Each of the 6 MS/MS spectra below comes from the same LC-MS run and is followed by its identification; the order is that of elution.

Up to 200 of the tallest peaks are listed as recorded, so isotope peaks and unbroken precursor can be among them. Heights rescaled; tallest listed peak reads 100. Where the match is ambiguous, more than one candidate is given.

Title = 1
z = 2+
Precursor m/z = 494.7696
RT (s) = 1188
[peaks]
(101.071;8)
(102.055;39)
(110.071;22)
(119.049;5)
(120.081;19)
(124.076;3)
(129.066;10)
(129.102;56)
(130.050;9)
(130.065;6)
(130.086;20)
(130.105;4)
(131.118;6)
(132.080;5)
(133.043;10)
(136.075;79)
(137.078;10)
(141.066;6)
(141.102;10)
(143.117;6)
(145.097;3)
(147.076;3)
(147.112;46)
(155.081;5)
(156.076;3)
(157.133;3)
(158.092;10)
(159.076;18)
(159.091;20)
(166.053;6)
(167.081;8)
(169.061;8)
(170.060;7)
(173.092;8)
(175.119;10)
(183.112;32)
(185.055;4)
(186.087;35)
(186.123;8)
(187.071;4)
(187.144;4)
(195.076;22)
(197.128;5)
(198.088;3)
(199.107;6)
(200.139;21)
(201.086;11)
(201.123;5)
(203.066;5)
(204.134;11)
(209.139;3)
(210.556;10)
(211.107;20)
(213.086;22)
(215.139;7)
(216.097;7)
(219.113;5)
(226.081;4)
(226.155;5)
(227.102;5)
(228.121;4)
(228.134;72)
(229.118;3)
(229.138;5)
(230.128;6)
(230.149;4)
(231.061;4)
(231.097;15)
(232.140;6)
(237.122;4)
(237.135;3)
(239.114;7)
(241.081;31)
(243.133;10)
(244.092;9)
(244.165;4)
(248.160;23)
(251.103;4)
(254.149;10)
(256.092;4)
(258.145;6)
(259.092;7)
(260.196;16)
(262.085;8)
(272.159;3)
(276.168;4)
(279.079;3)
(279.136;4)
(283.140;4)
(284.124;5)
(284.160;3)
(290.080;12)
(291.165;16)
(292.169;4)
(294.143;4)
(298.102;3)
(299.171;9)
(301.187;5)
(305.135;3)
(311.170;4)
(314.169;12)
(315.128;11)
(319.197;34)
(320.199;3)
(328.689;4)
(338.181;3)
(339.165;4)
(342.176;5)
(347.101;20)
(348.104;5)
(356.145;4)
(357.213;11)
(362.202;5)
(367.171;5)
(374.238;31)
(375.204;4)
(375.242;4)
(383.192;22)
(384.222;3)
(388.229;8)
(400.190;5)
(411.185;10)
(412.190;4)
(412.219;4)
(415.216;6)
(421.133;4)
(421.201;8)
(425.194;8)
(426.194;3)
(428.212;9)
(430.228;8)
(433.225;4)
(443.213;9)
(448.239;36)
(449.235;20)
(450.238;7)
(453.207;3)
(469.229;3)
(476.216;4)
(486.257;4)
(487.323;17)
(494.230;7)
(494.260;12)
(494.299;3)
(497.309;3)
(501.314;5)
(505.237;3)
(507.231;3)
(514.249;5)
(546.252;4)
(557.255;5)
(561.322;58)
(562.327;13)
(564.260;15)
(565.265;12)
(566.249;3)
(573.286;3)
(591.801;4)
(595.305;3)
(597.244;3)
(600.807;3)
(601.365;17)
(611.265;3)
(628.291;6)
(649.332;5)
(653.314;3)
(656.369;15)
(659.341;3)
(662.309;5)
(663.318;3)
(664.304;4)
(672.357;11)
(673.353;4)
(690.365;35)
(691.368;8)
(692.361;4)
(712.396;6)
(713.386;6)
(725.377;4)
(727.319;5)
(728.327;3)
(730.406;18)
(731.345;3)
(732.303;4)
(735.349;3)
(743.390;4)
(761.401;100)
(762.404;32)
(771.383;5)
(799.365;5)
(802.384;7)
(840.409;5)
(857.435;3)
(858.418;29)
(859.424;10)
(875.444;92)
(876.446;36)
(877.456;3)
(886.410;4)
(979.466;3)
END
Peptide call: INAEIEATK (98%)
Modified residues: none
Measured neutral mass: 987.525 Da
Interpreted peaks: 102.055 (immonium E), 129.102 (y1-H2O), 130.086 (y1-NH3), 147.112 (y1), 200.139 (a2), 211.107 (b2-NH3), 228.134 (b2), 229.138 (b2 isotope), 230.149 (y2-H2O), 248.160 (y2), 272.159 (y5-H2O 2+), 299.171 (b3), 301.187 (y3-H2O), 314.169 (int(AEI)), 315.128 (int(NAE)), 319.197 (y3), 320.199 (y3 isotope), 411.185 (b4-NH3), 412.190 (b4-NH3 isotope), 415.216 (int(IEAT)), 428.212 (b4), 430.228 (y4-H2O), 443.213 (int(AEIE)), 448.239 (y4), 486.257 (p-NH3 2+), 561.322 (y5), 562.327 (y5 isotope), 653.314 (b6-NH3), 672.357 (y6-H2O), 690.365 (y6), 691.368 (y6 isotope), 743.390 (y7-H2O), 761.401 (y7), 762.404 (y7 isotope), 857.435 (y8-H2O), 858.418 (y8-NH3), 859.424 (y8-NH3 isotope), 875.444 (y8), 876.446 (y8 isotope), 877.456 (y8 2nd isotope)
Probably mixed in: WTHVAGTYDSASGK (3+, m/z 493.90): 204.134 (y2), 291.165 (y3), 362.202 (y4), 425.194 (b3), 449.235 (y5), 564.260 (y6), 727.319 (y7)

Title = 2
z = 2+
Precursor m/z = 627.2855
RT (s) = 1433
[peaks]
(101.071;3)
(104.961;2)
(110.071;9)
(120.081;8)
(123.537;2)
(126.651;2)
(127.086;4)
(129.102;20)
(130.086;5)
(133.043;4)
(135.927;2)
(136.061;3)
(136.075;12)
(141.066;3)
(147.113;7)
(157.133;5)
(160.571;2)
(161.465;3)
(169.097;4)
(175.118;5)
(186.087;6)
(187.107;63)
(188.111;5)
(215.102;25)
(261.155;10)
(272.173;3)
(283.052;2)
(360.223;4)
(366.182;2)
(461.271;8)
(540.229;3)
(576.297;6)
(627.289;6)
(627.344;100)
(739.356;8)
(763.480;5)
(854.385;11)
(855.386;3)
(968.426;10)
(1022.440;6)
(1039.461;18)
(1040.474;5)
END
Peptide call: DVANDYDTVNK (99%)
Modified residues: none
From protein: Utrophin-like isoform X1 (LOC116303924, A0A6P8IRC9)
Position in protein: 449-459
Measured neutral mass: 1252.556 Da
Interpreted peaks: 129.102 (y1-H2O), 130.086 (y1-NH3), 136.075 (immonium Y), 147.113 (y1), 186.087 (int(AN)), 187.107 (a2), 188.111 (a2 isotope), 215.102 (b2), 261.155 (y2), 360.223 (y3), 461.271 (y4), 576.297 (y5), 739.356 (y6), 854.385 (y7), 855.386 (y7 isotope), 968.426 (y8), 1022.440 (y9-NH3), 1039.461 (y9)

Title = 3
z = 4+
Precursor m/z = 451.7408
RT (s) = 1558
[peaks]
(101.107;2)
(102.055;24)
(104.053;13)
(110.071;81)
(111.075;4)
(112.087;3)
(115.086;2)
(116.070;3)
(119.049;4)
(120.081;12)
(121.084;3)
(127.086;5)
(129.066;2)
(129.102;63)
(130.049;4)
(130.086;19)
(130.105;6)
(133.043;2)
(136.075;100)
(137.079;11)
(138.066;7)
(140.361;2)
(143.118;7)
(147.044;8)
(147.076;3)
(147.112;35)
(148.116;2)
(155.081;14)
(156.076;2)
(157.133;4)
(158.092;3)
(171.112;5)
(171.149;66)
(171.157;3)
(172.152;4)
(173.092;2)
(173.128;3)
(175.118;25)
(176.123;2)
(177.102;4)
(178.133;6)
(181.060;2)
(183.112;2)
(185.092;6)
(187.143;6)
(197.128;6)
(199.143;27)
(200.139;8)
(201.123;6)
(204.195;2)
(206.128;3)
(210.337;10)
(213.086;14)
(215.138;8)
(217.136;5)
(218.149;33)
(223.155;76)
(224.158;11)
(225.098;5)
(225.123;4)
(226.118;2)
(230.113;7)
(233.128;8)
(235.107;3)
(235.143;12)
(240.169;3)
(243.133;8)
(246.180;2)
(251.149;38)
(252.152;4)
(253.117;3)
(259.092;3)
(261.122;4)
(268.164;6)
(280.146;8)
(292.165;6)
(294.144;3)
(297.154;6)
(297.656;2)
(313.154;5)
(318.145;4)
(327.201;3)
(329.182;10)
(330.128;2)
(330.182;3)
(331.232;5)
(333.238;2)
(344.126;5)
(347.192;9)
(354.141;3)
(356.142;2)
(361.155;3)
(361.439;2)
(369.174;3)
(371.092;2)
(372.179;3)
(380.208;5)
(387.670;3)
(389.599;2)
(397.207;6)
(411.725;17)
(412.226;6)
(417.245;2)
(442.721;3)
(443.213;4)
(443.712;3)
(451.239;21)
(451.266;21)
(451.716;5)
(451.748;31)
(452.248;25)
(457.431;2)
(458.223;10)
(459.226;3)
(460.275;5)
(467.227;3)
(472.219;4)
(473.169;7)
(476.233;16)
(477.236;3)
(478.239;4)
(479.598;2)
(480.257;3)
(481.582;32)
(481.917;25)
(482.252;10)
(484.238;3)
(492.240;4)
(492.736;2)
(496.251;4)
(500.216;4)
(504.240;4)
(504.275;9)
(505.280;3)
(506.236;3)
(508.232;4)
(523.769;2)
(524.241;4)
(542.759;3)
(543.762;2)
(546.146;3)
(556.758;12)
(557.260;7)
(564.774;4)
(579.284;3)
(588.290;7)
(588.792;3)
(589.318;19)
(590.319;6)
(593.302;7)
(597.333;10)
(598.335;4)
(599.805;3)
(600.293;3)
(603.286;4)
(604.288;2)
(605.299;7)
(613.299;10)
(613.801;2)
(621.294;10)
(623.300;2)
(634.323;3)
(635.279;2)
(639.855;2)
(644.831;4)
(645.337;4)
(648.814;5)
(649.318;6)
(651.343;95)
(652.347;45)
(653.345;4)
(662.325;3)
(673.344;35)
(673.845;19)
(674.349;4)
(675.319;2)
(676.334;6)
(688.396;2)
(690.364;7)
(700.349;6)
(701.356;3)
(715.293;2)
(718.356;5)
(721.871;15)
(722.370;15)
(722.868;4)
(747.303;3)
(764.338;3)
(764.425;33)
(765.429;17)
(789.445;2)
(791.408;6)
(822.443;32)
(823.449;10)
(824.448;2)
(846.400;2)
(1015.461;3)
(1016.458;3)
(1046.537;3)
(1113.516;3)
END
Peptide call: VVYPGLESHPQHELAK (99%)
Modified residues: none
From protein: cystathionine gamma-lyase (LOC116290948, A0A6P8HG42)
Position in protein: 287-302
Measured neutral mass: 1802.934 Da
Interpreted peaks: 101.107 (immonium K), 102.055 (immonium E), 110.071 (immonium H), 111.075 (immonium H isotope), 129.102 (y1-H2O), 130.086 (y1-NH3), 130.105 (y1-H2O isotope), 136.075 (immonium Y), 137.079 (immonium Y isotope), 147.112 (y1), 148.116 (y1 isotope), 171.149 (a2), 172.152 (a2 isotope), 199.143 (b2), 200.139 (y2-H2O), 201.123 (y2-NH3), 218.149 (y2), 268.164 (int(PGL)), 318.145 (int(YPG)), 331.232 (y3), 354.141 (int(ESH)), 361.439 (y13 4+), 397.207 (int(PGLE)), 411.725 (y7 2+), 412.226 (y7 2+ isotope), 460.275 (y4), 480.257 (y8 2+), 481.582 (y13 3+), 481.917 (y13 3+ isotope), 482.252 (y13 3+ 2nd isotope), 484.238 (int(PGLES)), 523.769 (y9 2+), 579.284 (y10-H2O 2+), 588.290 (y10 2+), 588.792 (y10 2+ isotope), 597.333 (y5), 598.335 (y5 isotope), 605.299 (int(PQHEL)), 621.294 (int(PGLESH)), 644.831 (y11 2+), 645.337 (y11 2+ isotope), 673.344 (y12 2+), 673.845 (y12 2+ isotope), 674.349 (y12 2+ 2nd isotope), 676.334 (int(PQHELA)), 721.871 (y13 2+), 722.370 (y13 2+ isotope), 722.868 (y13 2+ 2nd isotope), 822.443 (y7), 823.449 (y7 isotope), 824.448 (y7 2nd isotope), 1046.537 (y9)

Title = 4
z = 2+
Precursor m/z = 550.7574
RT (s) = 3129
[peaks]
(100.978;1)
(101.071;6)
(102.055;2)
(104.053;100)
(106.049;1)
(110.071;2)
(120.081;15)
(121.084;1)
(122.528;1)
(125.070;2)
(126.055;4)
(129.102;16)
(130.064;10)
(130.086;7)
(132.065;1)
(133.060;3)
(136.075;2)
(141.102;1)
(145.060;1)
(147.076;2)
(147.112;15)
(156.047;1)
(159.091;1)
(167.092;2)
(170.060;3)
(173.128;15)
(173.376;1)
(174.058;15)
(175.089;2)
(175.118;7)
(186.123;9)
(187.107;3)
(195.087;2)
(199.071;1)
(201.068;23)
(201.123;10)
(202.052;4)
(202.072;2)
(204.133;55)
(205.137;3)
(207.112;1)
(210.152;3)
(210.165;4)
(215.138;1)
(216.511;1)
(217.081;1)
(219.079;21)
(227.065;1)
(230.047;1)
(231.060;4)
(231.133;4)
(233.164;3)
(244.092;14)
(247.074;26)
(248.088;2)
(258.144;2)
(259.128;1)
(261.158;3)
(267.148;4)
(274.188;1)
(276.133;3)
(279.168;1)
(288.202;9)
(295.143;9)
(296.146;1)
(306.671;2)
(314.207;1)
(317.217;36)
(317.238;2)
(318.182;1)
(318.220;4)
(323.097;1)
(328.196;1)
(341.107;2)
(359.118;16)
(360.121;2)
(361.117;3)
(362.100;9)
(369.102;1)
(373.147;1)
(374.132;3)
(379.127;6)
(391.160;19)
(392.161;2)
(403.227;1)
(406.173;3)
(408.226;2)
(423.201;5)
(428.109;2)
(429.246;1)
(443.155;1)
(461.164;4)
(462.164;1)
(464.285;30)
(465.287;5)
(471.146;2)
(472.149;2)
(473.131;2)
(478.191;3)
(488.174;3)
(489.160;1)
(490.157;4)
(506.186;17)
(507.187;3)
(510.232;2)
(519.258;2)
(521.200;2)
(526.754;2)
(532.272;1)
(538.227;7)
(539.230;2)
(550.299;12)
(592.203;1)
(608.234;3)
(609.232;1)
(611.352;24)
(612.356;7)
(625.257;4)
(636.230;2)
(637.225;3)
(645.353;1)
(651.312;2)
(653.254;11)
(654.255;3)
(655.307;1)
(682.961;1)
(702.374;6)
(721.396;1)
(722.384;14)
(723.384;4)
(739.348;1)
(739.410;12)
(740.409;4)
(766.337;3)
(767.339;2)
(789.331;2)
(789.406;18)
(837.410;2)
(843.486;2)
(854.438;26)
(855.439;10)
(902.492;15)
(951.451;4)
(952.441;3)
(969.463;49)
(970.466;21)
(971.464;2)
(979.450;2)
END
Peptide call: MDDQFFLGK (99%)
Modified residues: none
From protein: Uncharacterized protein LOC116290231 (LOC116290231, A0A6P8HK77)
Position in protein: 722-730
Measured neutral mass: 1099.500 Da
Interpreted peaks: 101.071 (immonium Q), 104.053 (immonium M), 120.081 (immonium F), 121.084 (immonium F isotope), 129.102 (y1-H2O), 130.086 (y1-NH3), 147.112 (y1), 186.123 (y2-H2O), 187.107 (y2-NH3), 204.133 (y2), 205.137 (y2 isotope), 219.079 (a2), 231.060 (int(DD)), 233.164 (int(FL-CO)), 244.092 (int(DQ)), 247.074 (b2), 261.158 (int(FL)), 267.148 (int(FF-CO)), 276.133 (int(QF)), 295.143 (int(FF)), 296.146 (int(FF) isotope), 317.217 (y3), 318.182 (int(FLG)), 318.220 (y3 isotope), 359.118 (int(DDQ)), 360.121 (int(DDQ) isotope), 362.100 (b3), 391.160 (int(DQF)), 392.161 (int(DQF) isotope), 408.226 (int(FFL)), 423.201 (int(QFF)), 462.164 (a4), 464.285 (y4), 465.287 (y4 isotope), 472.149 (b4-H2O), 473.131 (b4-NH3), 490.157 (b4), 506.186 (int(DDQF)), 507.187 (int(DDQF) isotope), 538.227 (int(DQFF)), 539.230 (int(DQFF) isotope), 609.232 (a5), 611.352 (y5), 612.356 (y5 isotope), 637.225 (b5), 722.384 (y6-NH3), 723.384 (y6-NH3 isotope), 739.410 (y6), 740.409 (y6 isotope), 837.410 (y7-NH3), 854.438 (y7), 855.439 (y7 isotope), 951.451 (y8-H2O), 952.441 (y8-NH3), 969.463 (y8), 970.466 (y8 isotope), 971.464 (y8 2nd isotope)

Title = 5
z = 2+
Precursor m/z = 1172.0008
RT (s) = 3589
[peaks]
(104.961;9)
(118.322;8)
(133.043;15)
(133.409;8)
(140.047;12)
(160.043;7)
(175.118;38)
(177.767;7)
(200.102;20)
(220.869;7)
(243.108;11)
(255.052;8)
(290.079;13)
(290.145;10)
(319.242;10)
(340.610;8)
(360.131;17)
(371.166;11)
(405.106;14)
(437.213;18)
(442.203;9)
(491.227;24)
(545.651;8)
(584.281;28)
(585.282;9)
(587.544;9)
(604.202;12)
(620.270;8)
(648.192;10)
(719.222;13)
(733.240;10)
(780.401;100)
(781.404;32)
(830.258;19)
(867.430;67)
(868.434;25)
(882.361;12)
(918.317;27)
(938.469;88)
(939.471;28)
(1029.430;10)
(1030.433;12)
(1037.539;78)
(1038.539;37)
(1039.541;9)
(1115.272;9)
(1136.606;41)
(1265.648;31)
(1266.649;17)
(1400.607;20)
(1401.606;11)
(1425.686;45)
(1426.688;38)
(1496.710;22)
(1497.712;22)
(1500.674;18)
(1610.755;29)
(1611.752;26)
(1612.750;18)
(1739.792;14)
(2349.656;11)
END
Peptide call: AQC(+57.02)EDENAC(+57.02)EVVASPVFFDR (99%)
Modified residues: carbamidomethylation on C3 and carbamidomethylation on C9
From protein: Collagen alpha-1(XV) chain-like (LOC116299675, A0A6P8IAL6)
Position in protein: 185-204
Measured neutral mass: 2341.987 Da
Interpreted peaks: 133.043 (immonium C(cam)), 175.118 (y1), 200.102 (b2), 290.079 (int(C(+57.02)E)), 290.145 (y2), 360.131 (b3), 405.106 (int(C(+57.02)ED)), 437.213 (y3), 584.281 (y4), 585.282 (y4 isotope), 604.202 (b5), 733.240 (b6), 780.401 (y6), 781.404 (y6 isotope), 830.258 (b7-NH3), 867.430 (y7), 868.434 (y7 isotope), 918.317 (b8), 938.469 (y8), 939.471 (y8 isotope), 1037.539 (y9), 1038.539 (y9 isotope), 1039.541 (y9 2nd isotope), 1136.606 (y10), 1265.648 (y11), 1266.649 (y11 isotope), 1425.686 (y12), 1426.688 (y12 isotope), 1496.710 (y13), 1497.712 (y13 isotope), 1610.755 (y14), 1611.752 (y14 isotope), 1612.750 (y14 2nd isotope), 1739.792 (y15)

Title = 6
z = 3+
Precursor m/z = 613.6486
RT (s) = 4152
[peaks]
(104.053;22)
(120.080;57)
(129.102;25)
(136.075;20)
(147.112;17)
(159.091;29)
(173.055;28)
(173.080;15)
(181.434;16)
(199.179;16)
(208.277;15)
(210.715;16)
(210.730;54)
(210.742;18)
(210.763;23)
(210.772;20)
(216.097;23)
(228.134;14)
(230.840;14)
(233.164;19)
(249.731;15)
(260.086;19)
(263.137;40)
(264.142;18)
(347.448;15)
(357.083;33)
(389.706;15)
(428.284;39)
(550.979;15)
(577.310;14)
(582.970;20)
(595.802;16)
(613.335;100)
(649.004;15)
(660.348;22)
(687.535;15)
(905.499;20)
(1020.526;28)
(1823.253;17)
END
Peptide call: DGSFILWDSDFKPIAK (90%)
Modified residues: none
From protein: Echinoderm microtubule-associated protein-like 6 (LOC116305603, A0A6P8IWD2)
Position in protein: 256-271
Measured neutral mass: 1837.924 Da
Interpreted peaks: 120.080 (immonium F), 129.102 (y1-H2O), 147.112 (y1), 159.091 (immonium W), 173.055 (b2), 260.086 (b3), 428.284 (y4), 660.348 (y11 2+), 905.499 (y8), 1020.526 (y9)

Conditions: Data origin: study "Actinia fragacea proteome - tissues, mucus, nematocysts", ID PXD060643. The sample is from Actinia fragacea. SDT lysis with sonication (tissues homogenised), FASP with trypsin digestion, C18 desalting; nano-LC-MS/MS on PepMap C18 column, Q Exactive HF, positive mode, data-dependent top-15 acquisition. Sample conditions: extract: SDT buffer protein extract, trypsin digest. The proteins had been digested by trypsin. Instrument used: Q Exactive HF.